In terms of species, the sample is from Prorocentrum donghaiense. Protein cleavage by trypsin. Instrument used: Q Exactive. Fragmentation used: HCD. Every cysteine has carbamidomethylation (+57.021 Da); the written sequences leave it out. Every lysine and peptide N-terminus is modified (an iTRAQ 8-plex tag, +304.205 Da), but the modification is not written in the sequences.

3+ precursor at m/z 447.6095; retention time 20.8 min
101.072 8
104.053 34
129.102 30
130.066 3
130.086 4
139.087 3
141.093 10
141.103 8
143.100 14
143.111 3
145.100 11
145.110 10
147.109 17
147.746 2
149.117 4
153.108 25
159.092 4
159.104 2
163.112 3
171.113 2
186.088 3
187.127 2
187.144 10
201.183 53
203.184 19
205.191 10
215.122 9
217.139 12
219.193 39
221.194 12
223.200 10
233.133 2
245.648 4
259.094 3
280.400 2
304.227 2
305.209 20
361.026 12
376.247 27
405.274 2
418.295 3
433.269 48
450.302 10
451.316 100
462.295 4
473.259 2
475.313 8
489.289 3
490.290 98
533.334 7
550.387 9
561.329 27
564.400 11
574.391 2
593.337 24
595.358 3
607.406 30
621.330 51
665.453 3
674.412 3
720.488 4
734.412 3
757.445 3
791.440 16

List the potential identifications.
1) QGMLGVK, probability 0.99

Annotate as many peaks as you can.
{"101.072": "immonium Q", "104.053": "immonium M", "171.113": "internal-LG", "305.209": "whole tag", "405.274": "a1", "433.269": "b1", "451.316": "y1", "462.295": "a2", "473.259": "b2-NH3", "490.290": "b2", "550.387": "y2", "593.337": "a3", "607.406": "y3", "621.330": "b3", "720.488": "y4", "734.412": "b4", "791.440": "b5"}

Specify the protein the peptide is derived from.
40S ribosomal protein S3 (PCOR1329_LOCUS20157, A0ABN9RFS7, Prorocentrum cordatum), residues 181 to 187; it is shared, with other genes numbering 2.

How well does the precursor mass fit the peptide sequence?
The error is -3.0 ppm relative to the theoretical m/z of 447.6108.